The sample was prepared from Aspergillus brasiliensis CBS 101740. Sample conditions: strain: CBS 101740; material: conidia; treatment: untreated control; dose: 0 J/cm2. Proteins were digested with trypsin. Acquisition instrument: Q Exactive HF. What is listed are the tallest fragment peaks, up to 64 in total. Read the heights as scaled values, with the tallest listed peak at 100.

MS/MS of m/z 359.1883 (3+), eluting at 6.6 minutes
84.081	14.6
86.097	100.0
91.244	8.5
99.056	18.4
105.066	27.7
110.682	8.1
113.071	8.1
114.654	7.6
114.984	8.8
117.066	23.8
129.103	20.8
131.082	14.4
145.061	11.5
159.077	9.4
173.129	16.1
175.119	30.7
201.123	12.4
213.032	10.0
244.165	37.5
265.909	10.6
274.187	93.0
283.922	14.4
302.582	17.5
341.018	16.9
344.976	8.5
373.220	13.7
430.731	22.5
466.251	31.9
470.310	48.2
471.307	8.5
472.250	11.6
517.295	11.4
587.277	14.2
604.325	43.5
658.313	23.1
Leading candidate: GSADTVRDVR
Reliability: very high
Modifications: none
Error: +1.2 ppm
Explained intensity: 31%
Bond coverage: 5 of 9
Measured neutral mass: 1074.543 Da
Fragment annotation:
84.081	14.6 [unknown]
86.097	100.0 [unknown]
91.244	8.5 [unknown]
99.056	18.4 [unknown]
105.066	27.7 [unknown]
110.682	8.1 [unknown]
113.071	8.1 [unknown]
114.654	7.6 [unknown]
114.984	8.8 [unknown]
117.066	23.8 [a2]
129.103	20.8 [unknown]
131.082	14.4 [unknown]
145.061	11.5 [b2]
159.077	9.4 [unknown]
173.129	16.1 [unknown]
175.119	30.7 [y1]
201.123	12.4 [unknown]
213.032	10.0 [unknown]
244.165	37.5 [unknown]
265.909	10.6 [unknown]
274.187	93.0 [y2]
283.922	14.4 [unknown]
302.582	17.5 [unknown]
341.018	16.9 [unknown]
344.976	8.5 [unknown]
373.220	13.7 [y6^2]
430.731	22.5 [y7^2]
466.251	31.9 [y8^2]
470.310	48.2 [unknown]
471.307	8.5 [unknown]
472.250	11.6 [int. DTVR]
517.295	11.4 [unknown]
587.277	14.2 [unknown]
604.325	43.5 [unknown]
658.313	23.1 [unknown]